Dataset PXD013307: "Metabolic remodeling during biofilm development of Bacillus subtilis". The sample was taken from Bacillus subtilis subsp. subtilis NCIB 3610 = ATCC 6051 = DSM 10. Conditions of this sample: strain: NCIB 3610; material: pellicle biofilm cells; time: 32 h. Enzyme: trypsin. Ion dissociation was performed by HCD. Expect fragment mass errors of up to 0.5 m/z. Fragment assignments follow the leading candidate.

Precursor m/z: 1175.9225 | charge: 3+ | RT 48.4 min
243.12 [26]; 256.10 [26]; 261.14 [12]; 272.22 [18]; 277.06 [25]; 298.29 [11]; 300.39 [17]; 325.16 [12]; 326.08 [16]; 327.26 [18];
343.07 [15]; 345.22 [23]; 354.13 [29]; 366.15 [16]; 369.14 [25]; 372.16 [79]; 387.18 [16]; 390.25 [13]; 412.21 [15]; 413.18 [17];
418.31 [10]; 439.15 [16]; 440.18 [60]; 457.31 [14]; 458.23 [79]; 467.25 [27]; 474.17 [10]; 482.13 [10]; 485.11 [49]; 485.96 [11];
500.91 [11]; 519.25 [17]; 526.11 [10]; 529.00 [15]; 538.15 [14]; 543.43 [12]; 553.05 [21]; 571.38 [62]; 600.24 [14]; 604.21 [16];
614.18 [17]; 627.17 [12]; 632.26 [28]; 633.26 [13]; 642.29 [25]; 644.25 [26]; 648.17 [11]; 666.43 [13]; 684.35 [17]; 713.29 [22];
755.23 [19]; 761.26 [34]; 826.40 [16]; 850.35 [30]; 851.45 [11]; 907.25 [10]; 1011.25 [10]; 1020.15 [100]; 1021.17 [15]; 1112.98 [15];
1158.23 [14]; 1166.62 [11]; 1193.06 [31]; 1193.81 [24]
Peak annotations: 390.25 y3 +TNR | 648.17 y19^3 | 1020.15 y20^2 +P | 1112.98 y22^2 +SV | 1193.06 y23^2 +C(+57.02) | 387.18 b4 | 458.23 b5 +A | 571.38 b6 +I | 684.35 b7 +I | 826.40 b9 +AA | 372.16 y3-H2O | 369.14 b4-H2O | 440.18 b5-H2O | 666.43 b7-H2O | 272.22 a3 or y2-NH3
Proposed peptide: ALDSAIIAAADEC(+57.02)SVPAGGALAVDRHEFAASVTNR
Assignment confidence: fairly high, 90%
Calculated mass: 3524.7318 Da; Mass error: +3.9 ppm; Backbone bonds with an ion: 10 of 34; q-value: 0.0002; Observed mass: 3524.746 Da; Order not fixed by the main ion series: A1-S4, A10-E12, S14-V15, A17-V32, T33-R35